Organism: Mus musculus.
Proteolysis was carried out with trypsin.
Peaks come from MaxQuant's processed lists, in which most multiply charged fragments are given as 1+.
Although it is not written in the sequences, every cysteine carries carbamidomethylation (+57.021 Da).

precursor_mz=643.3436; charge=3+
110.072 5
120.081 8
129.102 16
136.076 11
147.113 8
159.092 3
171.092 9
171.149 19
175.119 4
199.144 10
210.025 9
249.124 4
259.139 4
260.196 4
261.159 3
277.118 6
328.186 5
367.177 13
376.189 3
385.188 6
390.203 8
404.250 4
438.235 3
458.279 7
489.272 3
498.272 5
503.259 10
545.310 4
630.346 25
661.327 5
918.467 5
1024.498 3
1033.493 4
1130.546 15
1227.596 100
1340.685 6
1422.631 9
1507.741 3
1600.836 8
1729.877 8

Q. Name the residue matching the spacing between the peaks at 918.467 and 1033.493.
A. Taking the difference yields 115.026, in agreement with aspartate (D), residue mass 115.027.

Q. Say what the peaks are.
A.
1227.60: y12
171.15: a2
1130.55: y11
199.14: b2
503.26: y5
1600.84: y15
1729.88: y16
120.08: imm F
390.20: EFL internal
277.12: EF internal
1340.69: y13
661.33: y7
918.47: y9
328.19: b3
175.12: y1
249.12: EF-CO internal
1033.49: y10
438.24: PPDK internal
489.27: VEFL internal
261.16: FL internal
376.19: VEF internal

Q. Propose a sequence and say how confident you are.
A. VVEFLLPPDKESAPSSGR
Posterior probability: 99%

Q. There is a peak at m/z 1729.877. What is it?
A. Assignment for m/z 1729.877: y16, i.e. the last 16 residues (EFLLPPDKESAPSSGR), charge 1+.

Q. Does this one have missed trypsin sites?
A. 1, C-terminal to K10.

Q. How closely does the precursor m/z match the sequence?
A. The expected m/z is 643.3423, making the error +2.0 ppm.